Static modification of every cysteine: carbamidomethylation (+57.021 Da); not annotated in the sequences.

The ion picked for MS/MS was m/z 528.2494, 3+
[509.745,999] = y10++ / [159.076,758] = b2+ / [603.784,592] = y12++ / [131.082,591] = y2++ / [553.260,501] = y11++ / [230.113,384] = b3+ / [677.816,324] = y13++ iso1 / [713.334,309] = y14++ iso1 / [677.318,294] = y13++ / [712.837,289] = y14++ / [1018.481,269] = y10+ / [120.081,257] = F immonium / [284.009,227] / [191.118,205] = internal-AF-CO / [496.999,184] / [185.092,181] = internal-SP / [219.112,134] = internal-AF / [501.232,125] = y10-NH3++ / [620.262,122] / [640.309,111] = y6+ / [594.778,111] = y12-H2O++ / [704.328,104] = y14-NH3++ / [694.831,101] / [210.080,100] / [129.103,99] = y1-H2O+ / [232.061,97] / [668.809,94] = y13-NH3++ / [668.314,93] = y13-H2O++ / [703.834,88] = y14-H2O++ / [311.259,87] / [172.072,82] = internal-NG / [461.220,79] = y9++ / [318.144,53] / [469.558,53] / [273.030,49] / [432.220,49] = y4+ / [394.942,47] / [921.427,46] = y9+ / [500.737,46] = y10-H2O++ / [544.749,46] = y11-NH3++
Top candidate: SAAFTSPGSHHANGNK
Probability: 99%
Modified residues: none; Backbone bonds with an ion: 9 of 15; Protein's organism: Homo sapiens; Order not fixed by the main ion series: S1-A2, G8-H10, H11-A12, N13-G14, N15-K16

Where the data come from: Sample: Homo sapiens. Fragmented by HCD.